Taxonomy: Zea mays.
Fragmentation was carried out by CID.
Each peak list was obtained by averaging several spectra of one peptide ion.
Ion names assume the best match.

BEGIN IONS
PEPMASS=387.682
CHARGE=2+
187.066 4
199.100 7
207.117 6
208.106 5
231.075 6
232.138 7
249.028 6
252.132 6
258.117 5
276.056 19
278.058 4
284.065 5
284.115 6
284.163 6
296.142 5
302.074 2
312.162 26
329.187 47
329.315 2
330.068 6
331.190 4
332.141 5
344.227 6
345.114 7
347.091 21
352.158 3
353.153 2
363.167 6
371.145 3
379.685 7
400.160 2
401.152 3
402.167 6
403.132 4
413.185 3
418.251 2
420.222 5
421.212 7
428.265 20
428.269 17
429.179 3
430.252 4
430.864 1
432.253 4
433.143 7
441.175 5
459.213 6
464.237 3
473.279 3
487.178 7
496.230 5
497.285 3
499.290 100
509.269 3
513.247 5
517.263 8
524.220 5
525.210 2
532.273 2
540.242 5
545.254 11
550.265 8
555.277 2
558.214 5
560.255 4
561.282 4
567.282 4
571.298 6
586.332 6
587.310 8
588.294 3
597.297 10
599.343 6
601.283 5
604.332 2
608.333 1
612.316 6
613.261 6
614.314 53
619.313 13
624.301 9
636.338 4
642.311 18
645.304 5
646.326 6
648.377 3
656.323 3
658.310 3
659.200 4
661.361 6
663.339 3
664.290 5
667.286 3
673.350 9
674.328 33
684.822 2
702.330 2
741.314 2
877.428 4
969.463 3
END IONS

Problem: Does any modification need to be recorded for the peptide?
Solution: Yes. To be listed: carbamidomethylation on C1.

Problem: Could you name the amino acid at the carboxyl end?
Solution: R, arginine.

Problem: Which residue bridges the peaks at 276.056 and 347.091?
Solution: For a gap of 71.035, the match is alanine (A), with residue mass 71.037.

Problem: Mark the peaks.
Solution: 232.138 [y_2], 329.187 [y_3], 428.265 [y_4], 499.290 [y_5], 614.314 [y_6], 276.056 [b_2], 347.091 [b_3], 312.162 [y_3-17], 597.297 [y_6-17], 525.210 [b_5-18]

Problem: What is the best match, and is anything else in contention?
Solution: C[Carbamidomethyl]DAVPGR
Conf.: 99%

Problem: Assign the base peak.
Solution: Ion y_5 is the peak at m/z 499.290: the last 5 residues (AVPGR), charge 1+.

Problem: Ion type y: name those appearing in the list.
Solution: y2, y3, y4, y5 and y6.

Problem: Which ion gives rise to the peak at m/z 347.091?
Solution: m/z 347.091 corresponds to b_3, i.e. the first 3 residues (CDA), charge 1+.